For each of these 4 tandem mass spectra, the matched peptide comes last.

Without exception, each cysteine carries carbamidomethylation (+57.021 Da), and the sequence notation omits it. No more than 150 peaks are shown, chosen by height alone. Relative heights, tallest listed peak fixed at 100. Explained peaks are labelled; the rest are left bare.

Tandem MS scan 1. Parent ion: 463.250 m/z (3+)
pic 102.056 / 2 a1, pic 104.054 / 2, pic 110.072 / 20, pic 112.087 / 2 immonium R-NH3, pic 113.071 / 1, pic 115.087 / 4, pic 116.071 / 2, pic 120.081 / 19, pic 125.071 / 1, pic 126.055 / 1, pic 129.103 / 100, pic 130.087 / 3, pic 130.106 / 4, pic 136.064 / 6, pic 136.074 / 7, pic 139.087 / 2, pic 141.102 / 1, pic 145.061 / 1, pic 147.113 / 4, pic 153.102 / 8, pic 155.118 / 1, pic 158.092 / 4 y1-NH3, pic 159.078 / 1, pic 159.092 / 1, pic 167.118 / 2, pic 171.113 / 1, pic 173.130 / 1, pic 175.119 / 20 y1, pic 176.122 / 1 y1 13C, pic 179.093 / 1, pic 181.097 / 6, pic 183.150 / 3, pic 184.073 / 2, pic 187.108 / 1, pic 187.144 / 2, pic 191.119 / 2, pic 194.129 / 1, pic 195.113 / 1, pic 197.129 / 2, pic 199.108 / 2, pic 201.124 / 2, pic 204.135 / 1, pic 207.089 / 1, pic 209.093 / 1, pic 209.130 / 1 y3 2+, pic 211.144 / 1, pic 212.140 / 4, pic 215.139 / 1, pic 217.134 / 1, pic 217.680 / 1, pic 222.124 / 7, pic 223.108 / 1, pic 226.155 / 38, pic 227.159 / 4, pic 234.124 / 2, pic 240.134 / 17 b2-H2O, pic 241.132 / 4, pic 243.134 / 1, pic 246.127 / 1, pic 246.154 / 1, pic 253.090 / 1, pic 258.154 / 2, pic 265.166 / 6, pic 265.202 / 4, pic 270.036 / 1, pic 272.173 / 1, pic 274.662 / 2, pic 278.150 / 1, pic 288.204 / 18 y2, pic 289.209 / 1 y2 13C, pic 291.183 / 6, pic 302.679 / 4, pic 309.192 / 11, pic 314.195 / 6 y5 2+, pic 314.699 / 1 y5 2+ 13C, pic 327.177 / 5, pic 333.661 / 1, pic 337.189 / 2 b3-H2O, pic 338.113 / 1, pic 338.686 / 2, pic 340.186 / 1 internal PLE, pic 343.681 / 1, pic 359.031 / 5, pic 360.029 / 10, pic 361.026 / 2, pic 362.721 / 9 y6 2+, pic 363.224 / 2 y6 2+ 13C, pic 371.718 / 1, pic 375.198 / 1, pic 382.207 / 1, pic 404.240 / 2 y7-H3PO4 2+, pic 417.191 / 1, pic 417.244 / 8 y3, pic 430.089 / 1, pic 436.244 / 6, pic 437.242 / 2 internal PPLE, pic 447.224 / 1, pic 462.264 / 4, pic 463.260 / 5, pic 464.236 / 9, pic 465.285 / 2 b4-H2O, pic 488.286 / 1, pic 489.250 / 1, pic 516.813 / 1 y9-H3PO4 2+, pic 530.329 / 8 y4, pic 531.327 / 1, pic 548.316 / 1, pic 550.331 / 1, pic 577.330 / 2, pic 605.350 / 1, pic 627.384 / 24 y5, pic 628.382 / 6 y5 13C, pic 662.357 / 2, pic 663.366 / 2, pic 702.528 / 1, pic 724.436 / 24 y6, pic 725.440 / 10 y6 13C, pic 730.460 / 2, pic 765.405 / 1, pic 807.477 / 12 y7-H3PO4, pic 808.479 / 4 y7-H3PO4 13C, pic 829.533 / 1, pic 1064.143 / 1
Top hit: EKPKT(+79.97)PPLELR (confidence 0.99)

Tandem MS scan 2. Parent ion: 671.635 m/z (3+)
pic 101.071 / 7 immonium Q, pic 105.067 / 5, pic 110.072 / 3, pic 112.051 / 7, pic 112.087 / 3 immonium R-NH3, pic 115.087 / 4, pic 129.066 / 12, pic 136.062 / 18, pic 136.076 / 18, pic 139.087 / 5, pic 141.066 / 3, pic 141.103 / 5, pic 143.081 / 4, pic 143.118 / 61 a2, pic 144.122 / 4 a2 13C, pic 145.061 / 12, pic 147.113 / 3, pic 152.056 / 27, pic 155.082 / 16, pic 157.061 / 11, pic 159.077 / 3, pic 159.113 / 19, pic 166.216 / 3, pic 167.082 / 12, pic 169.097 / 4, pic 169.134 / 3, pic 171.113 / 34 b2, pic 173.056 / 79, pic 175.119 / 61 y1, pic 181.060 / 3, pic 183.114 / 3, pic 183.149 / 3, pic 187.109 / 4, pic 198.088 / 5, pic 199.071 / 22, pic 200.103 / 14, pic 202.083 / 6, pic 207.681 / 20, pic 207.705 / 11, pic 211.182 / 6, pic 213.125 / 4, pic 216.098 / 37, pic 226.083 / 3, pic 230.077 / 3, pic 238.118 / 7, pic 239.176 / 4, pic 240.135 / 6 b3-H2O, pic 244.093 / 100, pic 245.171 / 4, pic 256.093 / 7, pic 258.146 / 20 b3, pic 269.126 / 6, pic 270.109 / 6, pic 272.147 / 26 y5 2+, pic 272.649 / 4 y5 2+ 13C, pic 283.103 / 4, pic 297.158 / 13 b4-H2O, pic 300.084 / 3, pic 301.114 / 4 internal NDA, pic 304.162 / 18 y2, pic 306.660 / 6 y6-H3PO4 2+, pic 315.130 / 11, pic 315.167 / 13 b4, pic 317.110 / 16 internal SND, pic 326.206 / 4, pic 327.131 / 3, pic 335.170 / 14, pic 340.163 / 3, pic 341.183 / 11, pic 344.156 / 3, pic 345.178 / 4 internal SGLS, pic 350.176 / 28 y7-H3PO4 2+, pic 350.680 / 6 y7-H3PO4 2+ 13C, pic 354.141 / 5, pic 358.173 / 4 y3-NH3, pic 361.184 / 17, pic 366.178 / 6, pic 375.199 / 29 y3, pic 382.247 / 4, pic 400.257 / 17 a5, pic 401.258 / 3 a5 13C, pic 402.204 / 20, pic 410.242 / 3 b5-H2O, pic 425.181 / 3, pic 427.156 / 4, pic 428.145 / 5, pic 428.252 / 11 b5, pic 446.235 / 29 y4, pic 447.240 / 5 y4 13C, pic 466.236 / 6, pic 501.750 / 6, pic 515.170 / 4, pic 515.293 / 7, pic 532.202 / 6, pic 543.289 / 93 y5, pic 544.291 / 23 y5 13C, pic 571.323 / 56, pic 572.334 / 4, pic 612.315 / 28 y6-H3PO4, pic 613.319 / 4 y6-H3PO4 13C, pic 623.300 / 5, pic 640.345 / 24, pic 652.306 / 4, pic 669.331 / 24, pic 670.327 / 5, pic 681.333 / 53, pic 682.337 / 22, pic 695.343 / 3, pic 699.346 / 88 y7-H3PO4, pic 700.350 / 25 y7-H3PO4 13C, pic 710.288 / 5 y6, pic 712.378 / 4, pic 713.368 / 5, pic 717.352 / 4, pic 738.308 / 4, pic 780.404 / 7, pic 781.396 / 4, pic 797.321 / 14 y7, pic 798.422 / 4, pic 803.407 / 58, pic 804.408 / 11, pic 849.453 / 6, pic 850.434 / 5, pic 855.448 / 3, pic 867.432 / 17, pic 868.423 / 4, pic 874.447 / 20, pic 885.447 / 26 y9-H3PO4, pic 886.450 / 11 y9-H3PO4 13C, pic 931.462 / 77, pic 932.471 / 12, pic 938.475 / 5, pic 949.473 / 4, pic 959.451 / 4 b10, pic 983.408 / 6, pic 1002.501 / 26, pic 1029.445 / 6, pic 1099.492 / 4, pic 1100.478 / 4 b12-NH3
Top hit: GLSGLSQSNDASVSS(+79.97)PAAER (confidence 0.99)

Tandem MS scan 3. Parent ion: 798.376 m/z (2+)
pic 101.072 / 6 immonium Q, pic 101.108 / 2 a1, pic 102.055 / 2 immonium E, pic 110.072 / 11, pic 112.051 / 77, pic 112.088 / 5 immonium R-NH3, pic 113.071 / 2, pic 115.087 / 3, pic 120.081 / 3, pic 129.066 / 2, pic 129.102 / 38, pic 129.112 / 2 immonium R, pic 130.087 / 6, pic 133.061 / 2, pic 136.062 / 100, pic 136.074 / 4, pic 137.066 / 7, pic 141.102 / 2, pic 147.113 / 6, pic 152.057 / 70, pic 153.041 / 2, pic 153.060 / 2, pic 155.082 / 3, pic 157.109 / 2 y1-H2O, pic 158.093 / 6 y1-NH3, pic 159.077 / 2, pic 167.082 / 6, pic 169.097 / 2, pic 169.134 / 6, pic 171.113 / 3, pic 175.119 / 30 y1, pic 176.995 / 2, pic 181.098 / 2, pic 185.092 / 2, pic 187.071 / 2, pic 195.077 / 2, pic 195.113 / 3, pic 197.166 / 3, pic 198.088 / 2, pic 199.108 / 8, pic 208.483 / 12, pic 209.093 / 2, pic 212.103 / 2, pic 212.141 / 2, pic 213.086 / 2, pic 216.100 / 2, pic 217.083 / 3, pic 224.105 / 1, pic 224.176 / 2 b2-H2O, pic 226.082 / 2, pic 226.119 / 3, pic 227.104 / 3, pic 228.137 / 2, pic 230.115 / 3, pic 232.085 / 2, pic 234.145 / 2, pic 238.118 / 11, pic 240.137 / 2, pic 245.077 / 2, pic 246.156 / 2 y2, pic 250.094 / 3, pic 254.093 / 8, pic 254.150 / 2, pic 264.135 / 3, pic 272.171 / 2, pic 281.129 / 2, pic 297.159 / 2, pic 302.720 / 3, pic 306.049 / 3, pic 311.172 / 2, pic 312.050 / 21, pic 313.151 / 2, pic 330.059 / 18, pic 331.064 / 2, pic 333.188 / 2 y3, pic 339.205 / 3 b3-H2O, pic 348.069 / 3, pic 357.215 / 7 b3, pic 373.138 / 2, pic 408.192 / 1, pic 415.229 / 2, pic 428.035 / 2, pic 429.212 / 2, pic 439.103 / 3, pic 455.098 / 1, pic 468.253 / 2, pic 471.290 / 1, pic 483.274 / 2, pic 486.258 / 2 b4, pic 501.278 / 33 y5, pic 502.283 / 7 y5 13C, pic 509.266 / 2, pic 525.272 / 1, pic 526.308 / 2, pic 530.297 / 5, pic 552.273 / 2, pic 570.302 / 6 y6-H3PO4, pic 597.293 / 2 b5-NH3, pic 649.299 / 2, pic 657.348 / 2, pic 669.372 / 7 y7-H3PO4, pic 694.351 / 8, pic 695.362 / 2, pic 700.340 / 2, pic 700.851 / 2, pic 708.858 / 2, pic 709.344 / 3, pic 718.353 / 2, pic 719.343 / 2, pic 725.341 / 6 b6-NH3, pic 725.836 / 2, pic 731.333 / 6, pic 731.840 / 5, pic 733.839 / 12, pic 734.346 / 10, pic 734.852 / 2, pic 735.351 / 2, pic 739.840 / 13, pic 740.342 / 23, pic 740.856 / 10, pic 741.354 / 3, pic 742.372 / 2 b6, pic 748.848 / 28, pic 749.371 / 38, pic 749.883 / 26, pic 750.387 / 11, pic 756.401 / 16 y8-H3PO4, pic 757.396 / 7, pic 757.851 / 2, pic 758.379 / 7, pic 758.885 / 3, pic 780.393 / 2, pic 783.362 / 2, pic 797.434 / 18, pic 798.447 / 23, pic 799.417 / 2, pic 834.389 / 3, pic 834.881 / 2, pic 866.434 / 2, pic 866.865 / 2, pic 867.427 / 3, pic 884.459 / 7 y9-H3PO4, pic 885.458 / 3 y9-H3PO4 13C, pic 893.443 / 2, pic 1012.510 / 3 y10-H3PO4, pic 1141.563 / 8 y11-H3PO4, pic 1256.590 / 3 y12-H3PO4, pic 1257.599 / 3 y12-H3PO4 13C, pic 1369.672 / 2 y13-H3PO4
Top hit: KLDEQQSVS(+79.97)PASAR (confidence 0.98)

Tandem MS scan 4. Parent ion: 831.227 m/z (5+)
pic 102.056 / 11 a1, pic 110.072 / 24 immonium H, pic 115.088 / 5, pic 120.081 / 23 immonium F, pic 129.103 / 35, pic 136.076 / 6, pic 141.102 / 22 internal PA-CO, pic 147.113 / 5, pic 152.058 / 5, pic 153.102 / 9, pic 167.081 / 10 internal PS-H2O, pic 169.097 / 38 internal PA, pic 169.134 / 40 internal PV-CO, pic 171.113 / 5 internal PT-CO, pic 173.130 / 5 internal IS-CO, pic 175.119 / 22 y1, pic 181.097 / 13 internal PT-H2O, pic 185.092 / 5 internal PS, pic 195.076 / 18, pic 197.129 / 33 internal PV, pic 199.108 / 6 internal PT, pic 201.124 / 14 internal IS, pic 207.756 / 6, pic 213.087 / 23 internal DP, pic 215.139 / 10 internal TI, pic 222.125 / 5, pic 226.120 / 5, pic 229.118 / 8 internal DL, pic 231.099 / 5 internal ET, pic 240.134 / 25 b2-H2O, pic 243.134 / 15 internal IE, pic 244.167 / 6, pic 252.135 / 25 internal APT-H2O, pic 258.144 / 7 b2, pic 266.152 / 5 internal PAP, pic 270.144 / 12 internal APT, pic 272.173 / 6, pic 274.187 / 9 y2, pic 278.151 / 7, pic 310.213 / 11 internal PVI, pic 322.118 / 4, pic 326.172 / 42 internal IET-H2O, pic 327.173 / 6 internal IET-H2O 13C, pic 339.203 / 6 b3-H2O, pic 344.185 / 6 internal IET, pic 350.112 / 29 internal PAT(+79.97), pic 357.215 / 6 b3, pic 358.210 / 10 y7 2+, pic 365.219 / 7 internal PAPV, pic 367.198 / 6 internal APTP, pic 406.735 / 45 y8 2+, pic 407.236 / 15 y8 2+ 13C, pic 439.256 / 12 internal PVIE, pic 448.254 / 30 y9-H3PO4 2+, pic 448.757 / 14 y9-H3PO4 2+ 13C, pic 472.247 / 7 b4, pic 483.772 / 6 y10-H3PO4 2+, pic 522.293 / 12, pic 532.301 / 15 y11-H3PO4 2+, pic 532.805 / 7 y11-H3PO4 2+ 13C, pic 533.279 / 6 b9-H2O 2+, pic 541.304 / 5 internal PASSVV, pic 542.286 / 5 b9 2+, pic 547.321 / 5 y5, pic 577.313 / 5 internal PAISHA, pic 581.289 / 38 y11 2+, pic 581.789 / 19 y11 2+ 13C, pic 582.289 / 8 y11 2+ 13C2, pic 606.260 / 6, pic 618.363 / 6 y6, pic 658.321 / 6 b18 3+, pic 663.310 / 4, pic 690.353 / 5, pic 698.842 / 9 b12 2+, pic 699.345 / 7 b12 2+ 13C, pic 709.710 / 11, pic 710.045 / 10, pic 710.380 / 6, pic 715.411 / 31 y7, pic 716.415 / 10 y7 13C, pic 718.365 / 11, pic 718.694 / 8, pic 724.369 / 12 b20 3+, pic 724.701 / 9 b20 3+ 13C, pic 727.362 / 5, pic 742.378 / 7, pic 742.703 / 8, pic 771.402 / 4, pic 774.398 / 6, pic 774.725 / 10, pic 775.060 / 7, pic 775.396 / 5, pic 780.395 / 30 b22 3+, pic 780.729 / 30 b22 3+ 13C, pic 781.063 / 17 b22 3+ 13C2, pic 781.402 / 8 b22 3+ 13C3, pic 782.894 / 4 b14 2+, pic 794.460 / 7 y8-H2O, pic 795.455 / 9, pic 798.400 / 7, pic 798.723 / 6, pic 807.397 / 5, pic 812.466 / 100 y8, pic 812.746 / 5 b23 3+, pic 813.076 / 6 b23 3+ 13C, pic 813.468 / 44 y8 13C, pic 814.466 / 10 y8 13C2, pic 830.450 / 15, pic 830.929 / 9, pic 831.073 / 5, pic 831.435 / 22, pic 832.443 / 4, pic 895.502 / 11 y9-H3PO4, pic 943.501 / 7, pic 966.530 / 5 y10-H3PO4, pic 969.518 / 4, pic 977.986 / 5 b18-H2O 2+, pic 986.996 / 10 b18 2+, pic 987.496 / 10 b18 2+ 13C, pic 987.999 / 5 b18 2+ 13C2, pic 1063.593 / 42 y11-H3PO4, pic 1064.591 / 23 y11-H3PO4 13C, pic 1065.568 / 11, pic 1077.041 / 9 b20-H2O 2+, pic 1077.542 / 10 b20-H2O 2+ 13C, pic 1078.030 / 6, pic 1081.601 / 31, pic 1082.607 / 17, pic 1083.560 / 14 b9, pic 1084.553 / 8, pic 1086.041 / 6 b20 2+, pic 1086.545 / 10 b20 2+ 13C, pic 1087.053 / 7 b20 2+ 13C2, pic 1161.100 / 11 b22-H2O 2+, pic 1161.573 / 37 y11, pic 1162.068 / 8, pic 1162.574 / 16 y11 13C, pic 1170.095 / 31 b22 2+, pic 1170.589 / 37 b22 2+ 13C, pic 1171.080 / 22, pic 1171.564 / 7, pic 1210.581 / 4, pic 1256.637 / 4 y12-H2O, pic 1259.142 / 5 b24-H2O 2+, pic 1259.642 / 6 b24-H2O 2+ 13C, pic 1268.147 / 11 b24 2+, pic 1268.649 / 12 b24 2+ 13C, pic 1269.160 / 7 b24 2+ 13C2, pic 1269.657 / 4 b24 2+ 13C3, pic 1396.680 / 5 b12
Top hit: EKVDLFVHDPSEPAISHAPTPAPVIETIPAT(+79.97)PPASSVVR (confidence 0.99)

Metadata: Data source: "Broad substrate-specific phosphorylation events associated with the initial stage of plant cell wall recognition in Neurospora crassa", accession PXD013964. Derived from Neurospora crassa. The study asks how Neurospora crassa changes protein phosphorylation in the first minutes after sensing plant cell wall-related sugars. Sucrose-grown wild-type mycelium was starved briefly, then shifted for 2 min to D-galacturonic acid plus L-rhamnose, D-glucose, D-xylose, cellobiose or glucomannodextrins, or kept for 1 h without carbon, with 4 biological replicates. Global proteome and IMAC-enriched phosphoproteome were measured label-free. The protease here was trypsin. Tandem mass spectra were obtained on Q Exactive.